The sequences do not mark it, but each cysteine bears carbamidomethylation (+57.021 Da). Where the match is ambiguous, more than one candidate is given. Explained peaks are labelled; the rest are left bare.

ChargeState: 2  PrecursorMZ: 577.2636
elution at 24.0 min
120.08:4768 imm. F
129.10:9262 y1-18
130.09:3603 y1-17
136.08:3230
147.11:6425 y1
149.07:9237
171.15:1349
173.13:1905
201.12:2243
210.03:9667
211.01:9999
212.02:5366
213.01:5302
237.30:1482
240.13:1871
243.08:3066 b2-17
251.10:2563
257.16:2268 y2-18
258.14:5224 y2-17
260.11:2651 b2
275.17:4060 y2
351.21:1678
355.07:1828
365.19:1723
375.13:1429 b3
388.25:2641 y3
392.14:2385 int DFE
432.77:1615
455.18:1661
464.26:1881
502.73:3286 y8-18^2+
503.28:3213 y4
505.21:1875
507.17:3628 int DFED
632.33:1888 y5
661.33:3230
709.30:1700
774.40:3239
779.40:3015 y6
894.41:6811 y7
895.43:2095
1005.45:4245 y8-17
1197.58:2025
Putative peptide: MQDFEDIQK
Confidence: firm
Elemental formula: C49H76N12O18S
Monoisotopic mass: 1152.5121 Da
Precursor error: +0.5 ppm
Matched intensity: 48%
Measured neutral mass: 1152.513 Da
Specificity: one end was not made by the enzyme

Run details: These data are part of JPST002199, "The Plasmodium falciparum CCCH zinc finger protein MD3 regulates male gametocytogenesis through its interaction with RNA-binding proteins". Conditions of this sample: organism: Plasmodium falciparum. For digestion, trypsin was used. Fragment ions were generated by HCD.